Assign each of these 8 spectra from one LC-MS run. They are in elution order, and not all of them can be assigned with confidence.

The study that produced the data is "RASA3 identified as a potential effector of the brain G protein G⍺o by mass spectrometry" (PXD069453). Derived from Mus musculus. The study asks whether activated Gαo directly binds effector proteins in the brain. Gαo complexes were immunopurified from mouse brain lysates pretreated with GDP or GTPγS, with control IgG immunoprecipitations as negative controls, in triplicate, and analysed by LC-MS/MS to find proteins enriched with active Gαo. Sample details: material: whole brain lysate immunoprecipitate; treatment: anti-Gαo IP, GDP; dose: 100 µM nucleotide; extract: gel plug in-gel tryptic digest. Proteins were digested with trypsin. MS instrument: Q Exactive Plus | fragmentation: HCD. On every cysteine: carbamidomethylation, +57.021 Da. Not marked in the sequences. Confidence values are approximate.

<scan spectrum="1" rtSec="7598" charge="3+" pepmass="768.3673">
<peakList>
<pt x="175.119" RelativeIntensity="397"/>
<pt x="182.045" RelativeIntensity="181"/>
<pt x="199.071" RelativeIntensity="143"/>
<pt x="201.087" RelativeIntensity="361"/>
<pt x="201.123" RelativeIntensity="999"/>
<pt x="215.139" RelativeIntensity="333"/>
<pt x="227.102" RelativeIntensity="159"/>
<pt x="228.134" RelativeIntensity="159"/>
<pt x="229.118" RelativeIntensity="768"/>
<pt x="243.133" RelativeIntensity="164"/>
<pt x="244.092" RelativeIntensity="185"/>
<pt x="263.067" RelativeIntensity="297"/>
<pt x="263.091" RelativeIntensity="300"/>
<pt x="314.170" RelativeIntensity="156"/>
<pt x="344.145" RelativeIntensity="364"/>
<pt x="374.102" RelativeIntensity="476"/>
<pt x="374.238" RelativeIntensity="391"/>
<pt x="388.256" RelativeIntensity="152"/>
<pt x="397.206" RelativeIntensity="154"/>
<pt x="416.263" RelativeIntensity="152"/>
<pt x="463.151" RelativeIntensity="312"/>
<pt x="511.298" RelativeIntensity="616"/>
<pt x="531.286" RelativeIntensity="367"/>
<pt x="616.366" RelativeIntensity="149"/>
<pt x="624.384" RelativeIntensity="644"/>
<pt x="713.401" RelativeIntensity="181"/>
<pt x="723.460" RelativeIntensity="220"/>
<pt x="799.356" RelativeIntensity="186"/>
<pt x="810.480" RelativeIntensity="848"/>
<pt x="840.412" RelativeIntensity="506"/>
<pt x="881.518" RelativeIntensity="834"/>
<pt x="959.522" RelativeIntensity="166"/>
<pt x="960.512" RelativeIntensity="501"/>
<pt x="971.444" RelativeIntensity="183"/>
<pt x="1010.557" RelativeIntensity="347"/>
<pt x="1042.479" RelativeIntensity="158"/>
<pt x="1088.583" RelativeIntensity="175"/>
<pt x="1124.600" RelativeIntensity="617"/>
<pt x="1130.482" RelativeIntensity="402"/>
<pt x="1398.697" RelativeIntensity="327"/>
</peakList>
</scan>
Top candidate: VEDM(ox)AELTCLN(deam)EASVLHNLK
Match confidence: 45%
Competing matches: VEDM(ox)AELTCLNEASVLHNLK selected as M+1 (5%)
Deamidation and a 13C precursor both add about 1 Da.
Marked peaks (best match):
201.123  a2
810.480  y7
881.518  y8
229.118  b2
624.384  y5
511.298  y4
374.238  y3
344.145  b3
201.087  internal AE
1010.557  y9
215.139  internal LT
1398.697  y12
463.151  internal EDM(ox)A
263.067  internal DM(ox)
723.460  y6
243.133  internal EL
228.134  internal NL
314.170  internal AEL

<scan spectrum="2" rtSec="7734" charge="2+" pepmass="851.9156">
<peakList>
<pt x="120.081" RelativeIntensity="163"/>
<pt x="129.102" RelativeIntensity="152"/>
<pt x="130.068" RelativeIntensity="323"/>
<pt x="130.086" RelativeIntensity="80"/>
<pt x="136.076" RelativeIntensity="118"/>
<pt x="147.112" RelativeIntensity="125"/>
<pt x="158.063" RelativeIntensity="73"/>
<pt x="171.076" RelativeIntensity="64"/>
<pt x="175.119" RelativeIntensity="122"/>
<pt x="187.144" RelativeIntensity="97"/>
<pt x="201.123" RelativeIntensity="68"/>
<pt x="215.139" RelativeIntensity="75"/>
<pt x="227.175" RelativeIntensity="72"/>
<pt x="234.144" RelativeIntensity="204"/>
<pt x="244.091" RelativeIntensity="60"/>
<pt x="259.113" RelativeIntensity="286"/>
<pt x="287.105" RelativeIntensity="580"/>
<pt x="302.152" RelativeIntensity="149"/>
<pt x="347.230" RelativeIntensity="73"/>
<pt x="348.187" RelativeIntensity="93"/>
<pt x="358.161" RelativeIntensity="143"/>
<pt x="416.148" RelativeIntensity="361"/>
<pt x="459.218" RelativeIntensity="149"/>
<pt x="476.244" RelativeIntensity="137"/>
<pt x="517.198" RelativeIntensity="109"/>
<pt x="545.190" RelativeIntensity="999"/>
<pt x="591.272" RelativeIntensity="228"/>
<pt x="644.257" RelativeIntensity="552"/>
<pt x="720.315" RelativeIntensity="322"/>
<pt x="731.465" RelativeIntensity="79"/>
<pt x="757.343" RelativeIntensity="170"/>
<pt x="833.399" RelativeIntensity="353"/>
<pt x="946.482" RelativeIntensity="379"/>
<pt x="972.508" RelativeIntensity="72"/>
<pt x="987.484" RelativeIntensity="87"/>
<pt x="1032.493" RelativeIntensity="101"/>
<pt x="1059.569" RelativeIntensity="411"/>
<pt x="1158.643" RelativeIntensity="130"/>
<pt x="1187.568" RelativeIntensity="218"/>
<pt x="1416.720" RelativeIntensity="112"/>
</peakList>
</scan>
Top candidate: (+26)-MEEEVLLLEDQNSK
Match confidence: 90%
Calculated monoisotopic mass: 1701.8131 Da; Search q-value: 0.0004; Protein's organism: Mus musculus
Marked peaks:
545.190  b4
287.105  b2
644.257  b5
1059.569  y9
946.482  y8
416.148  b3
833.399  y7
130.068  a1
720.315  y6
259.113  a2
591.272  y5
234.144  y2
757.343  b6
129.102  y1-H2O
459.218  y4-NH3
358.161  internal EEV
476.244  y4
1158.643  y10
147.112  y1
1416.720  y12
517.198  a4
348.187  y3
130.086  y1-NH3
158.063  b1
227.175  internal LL
244.091  internal DQ

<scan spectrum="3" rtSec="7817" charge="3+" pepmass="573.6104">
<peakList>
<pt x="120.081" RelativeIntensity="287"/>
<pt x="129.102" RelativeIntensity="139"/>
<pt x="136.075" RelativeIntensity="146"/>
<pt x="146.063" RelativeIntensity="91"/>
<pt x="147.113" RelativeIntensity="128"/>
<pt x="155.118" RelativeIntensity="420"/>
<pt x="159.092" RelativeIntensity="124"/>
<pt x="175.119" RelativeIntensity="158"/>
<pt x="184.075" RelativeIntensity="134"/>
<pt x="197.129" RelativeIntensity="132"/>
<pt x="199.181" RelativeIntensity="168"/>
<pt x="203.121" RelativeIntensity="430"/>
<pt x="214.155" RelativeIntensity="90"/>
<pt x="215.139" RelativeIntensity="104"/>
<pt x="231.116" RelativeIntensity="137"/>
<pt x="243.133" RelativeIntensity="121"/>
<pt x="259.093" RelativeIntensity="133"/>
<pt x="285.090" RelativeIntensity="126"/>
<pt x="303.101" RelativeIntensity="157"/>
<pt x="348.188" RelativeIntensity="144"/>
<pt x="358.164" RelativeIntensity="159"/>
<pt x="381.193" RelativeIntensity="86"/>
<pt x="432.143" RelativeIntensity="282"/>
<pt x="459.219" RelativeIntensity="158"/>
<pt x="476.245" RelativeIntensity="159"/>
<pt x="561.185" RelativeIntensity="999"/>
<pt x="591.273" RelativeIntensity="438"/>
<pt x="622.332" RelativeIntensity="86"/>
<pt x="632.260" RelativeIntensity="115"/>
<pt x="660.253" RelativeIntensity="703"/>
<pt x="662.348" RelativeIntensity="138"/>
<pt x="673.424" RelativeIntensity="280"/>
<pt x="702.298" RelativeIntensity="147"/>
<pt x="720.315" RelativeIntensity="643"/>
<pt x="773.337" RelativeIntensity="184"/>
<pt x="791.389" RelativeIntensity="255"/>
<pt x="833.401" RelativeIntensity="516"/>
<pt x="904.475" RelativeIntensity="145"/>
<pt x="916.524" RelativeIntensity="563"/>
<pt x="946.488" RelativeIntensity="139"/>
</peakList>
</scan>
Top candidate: (+26)-M(ox)EEEVLLLEDQNSK
Match confidence: 90%
Calculated monoisotopic mass: 1717.8080 Da; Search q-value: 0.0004; Protein's organism: Mus musculus
Marked peaks:
561.185  b4
660.253  b5
720.315  y6
833.401  y7
591.273  y5
432.143  b3
773.337  b6
476.245  y4
459.219  y4-NH3
303.101  b2
702.298  y6-H2O
348.188  y3
946.488  y8
129.102  y1-H2O
259.093  internal EE
147.113  y1
285.090  b2-H2O
243.133  internal LE
632.260  a5
215.139  internal LE-CO
146.063  a1

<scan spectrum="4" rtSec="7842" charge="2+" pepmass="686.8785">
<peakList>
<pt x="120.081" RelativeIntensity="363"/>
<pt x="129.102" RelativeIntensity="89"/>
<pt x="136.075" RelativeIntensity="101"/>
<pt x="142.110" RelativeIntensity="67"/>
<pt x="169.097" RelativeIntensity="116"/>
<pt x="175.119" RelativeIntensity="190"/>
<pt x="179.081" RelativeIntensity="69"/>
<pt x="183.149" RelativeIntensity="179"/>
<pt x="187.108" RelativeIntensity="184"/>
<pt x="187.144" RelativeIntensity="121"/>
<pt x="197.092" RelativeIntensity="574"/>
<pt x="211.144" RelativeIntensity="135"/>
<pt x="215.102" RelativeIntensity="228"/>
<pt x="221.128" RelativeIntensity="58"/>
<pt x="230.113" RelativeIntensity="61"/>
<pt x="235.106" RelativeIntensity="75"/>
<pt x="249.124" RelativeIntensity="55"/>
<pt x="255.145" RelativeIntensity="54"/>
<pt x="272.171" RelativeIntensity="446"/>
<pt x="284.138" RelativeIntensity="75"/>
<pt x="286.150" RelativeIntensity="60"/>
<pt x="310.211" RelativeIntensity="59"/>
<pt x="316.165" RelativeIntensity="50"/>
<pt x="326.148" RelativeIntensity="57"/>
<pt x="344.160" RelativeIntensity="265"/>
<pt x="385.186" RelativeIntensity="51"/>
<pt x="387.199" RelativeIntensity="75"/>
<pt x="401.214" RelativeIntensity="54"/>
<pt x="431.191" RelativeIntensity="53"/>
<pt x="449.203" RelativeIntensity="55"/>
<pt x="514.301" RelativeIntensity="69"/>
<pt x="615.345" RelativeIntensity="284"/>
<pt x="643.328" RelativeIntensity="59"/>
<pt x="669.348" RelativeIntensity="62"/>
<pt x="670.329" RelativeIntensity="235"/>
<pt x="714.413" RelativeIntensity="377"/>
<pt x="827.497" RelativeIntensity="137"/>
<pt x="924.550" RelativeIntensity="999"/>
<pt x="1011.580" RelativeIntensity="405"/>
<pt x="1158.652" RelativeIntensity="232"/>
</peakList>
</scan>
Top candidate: (ac)-ATFSPIVTLEPR
Match confidence: 85%
Calculated monoisotopic mass: 1371.7398 Da; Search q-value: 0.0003; Protein's organism: Mus musculus
Marked peaks:
924.550  y8
197.092  b2-H2O
272.171  y2
1011.580  y9
714.413  y6
120.081  immonium F
615.345  y5
344.160  b3-H2O
1158.652  y10
215.102  b2
175.119  y1
187.108  a2
183.149  internal PI-CO
827.497  y7
211.144  internal PI
235.106  internal FS
514.301  y4
310.211  internal PIV
221.128  internal TF-CO
249.124  internal TF
449.203  b4
255.145  y2-NH3
401.214  y3
431.191  b4-H2O

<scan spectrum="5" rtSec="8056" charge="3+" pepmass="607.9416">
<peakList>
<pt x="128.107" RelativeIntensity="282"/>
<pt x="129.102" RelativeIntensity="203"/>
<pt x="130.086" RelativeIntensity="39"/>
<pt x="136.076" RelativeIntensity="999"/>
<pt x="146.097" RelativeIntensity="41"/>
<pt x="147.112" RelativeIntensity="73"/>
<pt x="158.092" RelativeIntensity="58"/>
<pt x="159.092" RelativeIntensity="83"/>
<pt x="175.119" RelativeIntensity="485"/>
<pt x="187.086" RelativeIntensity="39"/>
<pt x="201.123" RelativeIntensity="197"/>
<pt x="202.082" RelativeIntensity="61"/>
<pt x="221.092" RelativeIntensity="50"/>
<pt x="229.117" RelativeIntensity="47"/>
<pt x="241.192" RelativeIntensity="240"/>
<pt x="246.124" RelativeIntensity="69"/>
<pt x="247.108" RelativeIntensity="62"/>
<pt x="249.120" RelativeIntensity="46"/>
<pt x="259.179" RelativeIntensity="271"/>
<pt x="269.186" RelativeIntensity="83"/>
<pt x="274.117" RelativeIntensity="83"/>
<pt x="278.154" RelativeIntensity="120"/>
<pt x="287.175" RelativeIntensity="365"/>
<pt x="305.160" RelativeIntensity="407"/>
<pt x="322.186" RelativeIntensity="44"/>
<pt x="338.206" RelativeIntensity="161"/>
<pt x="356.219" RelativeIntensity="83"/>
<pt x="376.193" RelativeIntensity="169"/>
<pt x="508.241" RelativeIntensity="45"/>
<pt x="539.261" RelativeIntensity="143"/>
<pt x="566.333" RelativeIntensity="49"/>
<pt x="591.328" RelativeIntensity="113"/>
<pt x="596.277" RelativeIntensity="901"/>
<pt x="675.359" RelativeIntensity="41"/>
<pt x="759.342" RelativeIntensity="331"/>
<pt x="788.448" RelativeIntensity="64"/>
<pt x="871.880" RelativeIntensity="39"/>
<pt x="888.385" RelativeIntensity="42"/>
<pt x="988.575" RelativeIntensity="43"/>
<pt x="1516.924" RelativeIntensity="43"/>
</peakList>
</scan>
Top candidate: (ac)-LISWYDNEYGYSNR
Match confidence: 85%
Calculated monoisotopic mass: 1820.8006 Da; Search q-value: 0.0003
Marked peaks:
136.076  immonium Y
596.277  y5
175.119  y1
759.342  y6
128.107  a1
241.192  a2
201.123  internal IS
376.193  y3
338.206  b3-H2O
539.261  y4
274.117  internal SW
356.219  b3
269.186  b2
159.092  immonium W
246.124  internal SW-CO
202.082  internal SN
158.092  y1-NH3
221.092  internal YG
888.385  y7

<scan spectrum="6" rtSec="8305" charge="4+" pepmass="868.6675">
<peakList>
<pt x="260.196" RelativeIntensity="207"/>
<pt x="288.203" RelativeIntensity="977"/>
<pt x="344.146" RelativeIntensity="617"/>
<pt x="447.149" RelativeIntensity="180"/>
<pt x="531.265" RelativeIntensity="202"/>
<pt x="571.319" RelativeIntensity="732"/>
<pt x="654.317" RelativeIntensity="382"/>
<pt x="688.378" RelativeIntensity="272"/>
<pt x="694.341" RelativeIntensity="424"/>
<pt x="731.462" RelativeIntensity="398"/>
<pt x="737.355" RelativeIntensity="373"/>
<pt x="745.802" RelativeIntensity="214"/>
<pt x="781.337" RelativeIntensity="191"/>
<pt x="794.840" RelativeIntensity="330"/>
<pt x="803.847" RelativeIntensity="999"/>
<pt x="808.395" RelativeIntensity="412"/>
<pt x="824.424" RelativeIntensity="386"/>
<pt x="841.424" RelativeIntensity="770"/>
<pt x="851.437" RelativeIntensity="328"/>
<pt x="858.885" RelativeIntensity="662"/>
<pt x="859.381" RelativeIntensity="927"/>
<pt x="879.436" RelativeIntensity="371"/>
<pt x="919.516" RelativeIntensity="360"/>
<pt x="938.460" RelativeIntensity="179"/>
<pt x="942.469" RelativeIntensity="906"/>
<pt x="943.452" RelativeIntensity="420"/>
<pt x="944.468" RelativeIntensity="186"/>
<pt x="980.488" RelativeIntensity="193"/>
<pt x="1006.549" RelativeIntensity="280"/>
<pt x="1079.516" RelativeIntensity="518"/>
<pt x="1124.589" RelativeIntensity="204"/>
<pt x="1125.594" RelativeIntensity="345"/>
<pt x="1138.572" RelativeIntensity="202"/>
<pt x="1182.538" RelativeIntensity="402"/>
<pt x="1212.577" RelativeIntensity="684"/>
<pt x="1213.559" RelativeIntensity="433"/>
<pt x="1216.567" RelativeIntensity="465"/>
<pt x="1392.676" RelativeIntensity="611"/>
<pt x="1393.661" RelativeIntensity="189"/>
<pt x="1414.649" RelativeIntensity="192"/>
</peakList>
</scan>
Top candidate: YPIE(me)HGIITNWDDMEKIWHHTFYNELR
Match confidence: 30%
Marked peaks:
288.203  y2
942.469  y7
841.424  y6
1079.516  y8
1216.567  y9
694.341  y5
943.452  y14-H2O 2+
824.424  b7
654.317  b5
919.516  b8-H2O
531.265  y8-H2O 2+

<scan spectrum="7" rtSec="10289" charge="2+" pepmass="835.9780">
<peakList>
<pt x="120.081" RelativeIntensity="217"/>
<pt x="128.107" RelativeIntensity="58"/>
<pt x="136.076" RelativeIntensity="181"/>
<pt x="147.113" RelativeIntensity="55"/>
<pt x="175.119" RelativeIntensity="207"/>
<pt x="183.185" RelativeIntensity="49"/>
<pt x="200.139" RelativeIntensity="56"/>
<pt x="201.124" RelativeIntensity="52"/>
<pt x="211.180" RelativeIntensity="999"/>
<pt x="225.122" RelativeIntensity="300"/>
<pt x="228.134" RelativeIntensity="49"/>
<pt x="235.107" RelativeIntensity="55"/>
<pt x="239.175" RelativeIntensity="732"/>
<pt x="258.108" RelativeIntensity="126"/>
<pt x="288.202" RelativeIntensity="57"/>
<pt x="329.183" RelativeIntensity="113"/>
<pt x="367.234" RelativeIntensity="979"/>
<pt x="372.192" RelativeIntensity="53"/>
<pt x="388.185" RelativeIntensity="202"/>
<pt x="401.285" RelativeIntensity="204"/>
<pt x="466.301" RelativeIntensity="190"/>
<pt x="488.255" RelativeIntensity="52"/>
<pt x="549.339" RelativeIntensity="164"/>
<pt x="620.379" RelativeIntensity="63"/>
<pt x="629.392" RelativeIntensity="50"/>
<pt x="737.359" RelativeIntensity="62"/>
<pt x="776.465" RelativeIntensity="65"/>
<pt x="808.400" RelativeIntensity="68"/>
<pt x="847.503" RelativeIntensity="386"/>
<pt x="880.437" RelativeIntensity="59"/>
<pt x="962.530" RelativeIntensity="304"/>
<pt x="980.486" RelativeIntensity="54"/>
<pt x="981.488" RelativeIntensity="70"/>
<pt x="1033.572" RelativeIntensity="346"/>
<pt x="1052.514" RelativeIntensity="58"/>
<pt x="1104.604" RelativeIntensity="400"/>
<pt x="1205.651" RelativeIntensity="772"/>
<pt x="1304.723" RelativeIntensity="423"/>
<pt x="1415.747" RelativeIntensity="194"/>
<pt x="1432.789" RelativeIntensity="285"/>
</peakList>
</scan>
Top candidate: (+26)-IVQVTAADAFLDLIR
Match confidence: 85%
Calculated monoisotopic mass: 1669.9403 Da; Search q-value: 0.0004; Protein's organism: Mus musculus
Marked peaks:
211.180  a2
367.234  b3
1205.651  y11
239.175  b2
1304.723  y12
1104.604  y10
847.503  y7
1033.572  y9
962.530  y8
1432.789  y13
120.081  immonium F
175.119  y1
401.285  y3
1415.747  y13-NH3
466.301  b4
549.339  b5-H2O
258.108  internal AAD
329.183  internal QVT
776.465  y6
620.379  b6-H2O
288.202  y2
200.139  internal VQ-CO
201.124  internal VT
629.392  y5
228.134  internal VQ

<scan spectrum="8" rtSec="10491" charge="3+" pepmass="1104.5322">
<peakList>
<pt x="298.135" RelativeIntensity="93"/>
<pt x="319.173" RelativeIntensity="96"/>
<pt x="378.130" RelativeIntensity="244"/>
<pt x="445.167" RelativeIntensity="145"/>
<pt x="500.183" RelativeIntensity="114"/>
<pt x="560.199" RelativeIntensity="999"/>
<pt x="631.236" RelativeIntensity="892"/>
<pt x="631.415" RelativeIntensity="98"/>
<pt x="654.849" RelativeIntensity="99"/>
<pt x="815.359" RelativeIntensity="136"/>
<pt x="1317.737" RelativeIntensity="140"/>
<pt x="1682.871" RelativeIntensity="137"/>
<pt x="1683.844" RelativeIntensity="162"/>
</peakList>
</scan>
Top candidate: QAFDDAIAELDTLN(-nh3)EDSYKDSTLIMQLLR
Match confidence: 25%
Competing matches: Q(-nh3)AFDDAIAELDTLNEDSYKDSTLIMQLLR (10%)
The fragments leave the site open.
Marked peaks (best match):
560.199  b5-NH3
631.236  b6-NH3
378.130  internal FDD
445.167  b4-NH3
1317.737  y11
1682.871  y14
815.359  b8-NH3
319.173  a3